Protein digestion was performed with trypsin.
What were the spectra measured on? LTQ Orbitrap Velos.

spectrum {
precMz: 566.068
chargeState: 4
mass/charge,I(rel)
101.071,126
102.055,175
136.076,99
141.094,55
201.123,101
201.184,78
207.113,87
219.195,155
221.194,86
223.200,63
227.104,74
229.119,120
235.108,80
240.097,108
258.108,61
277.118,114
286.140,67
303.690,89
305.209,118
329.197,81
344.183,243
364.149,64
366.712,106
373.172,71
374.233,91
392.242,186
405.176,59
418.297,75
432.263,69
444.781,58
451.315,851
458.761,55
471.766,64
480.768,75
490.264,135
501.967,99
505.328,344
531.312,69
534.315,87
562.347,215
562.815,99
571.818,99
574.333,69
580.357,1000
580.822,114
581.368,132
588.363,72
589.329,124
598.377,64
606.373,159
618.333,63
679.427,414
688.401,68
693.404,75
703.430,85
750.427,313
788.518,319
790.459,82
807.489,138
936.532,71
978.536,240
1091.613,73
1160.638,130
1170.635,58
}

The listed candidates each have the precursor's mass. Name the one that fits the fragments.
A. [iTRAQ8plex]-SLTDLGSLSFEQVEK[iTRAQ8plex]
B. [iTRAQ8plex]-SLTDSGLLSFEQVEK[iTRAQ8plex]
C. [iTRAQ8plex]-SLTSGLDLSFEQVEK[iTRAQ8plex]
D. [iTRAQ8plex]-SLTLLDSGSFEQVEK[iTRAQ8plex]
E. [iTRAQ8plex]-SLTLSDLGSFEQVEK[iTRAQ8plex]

C - [iTRAQ8plex]-SLTSGLDLSFEQVEK[iTRAQ8plex].

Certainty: almost certain
Fragment ions: Imm-Q at 101.071; Imm-E at 102.055; internal LS at 201.123; internal SF-CO at 207.113; internal LD at 229.119; internal SF at 235.108; internal EQ-H2O at 240.097; internal EQ at 258.108; internal FE at 277.118; internal GLD at 286.140; tag ion at 305.209; internal SFE at 364.149; internal SGLD at 373.172; b1 at 392.242; internal FEQ at 405.176; y1 at 451.315; b2 at 505.328; y2-H2O at 562.347; y2 at 580.357; b3-H2O at 588.363; b3 at 606.373; y3 at 679.427; b4 at 693.404; b5 at 750.427; y4-NH3 at 790.459; y4 at 807.489; y5 at 936.532; b7 at 978.536; b8 at 1091.613; b9-H2O at 1160.638; y7 at 1170.635